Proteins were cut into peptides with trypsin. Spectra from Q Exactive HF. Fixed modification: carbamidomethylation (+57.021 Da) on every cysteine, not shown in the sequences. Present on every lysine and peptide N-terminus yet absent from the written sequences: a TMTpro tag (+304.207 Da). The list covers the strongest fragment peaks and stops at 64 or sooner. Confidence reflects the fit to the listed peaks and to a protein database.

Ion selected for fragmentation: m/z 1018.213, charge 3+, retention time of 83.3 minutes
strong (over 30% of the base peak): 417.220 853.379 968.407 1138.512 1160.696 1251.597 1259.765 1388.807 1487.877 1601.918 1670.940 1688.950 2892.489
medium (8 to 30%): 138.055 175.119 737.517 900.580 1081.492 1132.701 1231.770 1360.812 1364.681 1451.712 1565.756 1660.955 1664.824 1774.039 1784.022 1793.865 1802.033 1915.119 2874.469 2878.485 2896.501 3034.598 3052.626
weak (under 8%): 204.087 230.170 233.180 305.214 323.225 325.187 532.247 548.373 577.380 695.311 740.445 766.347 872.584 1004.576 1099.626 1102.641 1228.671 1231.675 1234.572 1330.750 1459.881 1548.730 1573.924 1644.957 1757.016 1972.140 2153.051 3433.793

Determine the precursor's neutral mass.
3051.617 Da = 3 × (m/z − 1.00728).

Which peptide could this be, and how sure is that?
KYPYVEVNSILGIDSAYDQNR
Confidence: confident

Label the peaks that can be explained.
y1+ (175.119) | cleaved tag (305.214) | y3+ (417.220) | y4+ (532.247) | y5+ (695.311) | b1+ (737.517) | y6+ (766.347) | y7+ (853.379) | a2+ (872.584) | b2+ (900.580) | y8+ (968.407) | y9+ (1081.492) | a4+ (1132.701) | y10+ (1138.512) | b4+ (1160.696) | a5+ (1231.770) | y11-NH3+ (1234.572) | y11+ (1251.597) | b5+ (1259.765) | a6+ (1360.812) | y12+ (1364.681) | b6+ (1388.807) | y13+ (1451.712) | a7+ (1459.881) | b7+ (1487.877) | y14-NH3+ (1548.730) | y14+ (1565.756) | a8+ (1573.924) | b8+ (1601.918) | a9+ (1660.955) | y15+ (1664.824) | b9-H2O+ (1670.940) | b9+ (1688.950) | a10+ (1774.039) | b10-H2O+ (1784.022) | y16+ (1793.865) | b10+ (1802.033) | b11+ (1915.119) | b12+ (1972.140) | y19+ (2153.051) | precursor+ (3052.626)